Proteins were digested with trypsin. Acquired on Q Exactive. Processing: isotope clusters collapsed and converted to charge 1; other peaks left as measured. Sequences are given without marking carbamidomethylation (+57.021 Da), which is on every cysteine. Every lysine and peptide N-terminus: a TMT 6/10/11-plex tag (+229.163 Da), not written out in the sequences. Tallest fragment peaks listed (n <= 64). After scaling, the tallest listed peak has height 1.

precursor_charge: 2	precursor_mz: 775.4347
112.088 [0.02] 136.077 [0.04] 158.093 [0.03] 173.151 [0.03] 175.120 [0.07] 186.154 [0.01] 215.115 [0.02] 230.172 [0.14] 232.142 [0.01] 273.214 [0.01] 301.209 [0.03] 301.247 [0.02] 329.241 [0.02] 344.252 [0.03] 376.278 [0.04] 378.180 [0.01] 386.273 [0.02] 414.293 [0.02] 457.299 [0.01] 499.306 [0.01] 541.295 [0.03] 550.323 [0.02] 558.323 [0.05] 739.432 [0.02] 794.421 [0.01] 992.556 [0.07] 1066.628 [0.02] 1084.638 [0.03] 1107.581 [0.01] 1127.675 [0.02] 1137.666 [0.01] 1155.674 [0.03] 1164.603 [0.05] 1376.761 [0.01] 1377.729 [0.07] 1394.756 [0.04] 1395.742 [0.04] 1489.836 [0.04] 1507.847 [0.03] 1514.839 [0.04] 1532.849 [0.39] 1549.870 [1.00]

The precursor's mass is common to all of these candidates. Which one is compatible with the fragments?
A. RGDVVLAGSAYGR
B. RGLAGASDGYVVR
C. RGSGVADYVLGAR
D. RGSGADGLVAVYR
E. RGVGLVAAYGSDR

Answer A: RGDVVLAGSAYGR. Matching b and y ions: 11 for A, 4 for B, 4 for C, 4 for D and 4 for E.

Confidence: very high, 99%
What each peak is:
| m/z | ion |
|---|---|
| 175.12 | y1 |
| 232.14 | y2 |
| 794.42 | y8 |
| 992.56 | y10 |
| 1107.58 | y11 |
| 1164.60 | y12 |
| 386.27 | b1 |
| 558.32 | b3 |
| 499.31 | b8^2+ |
| 1084.64 | b9 |
| 1155.67 | b10 |
| 158.09 | y1-NH3 |
| 215.12 | y2-NH3 |
| 378.18 | y3-NH3 |
| 541.30 | b3-NH3 |
| 739.43 | b5-NH3 |
| 1066.63 | b9-H2O |
| 1137.67 | b10-H2O |
| 1127.68 | a10 |
| 1549.87 | precursor |
| 112.09 | Imm-R-NH3 |
| 136.08 | Imm-Y |
| 230.17 | tag ion |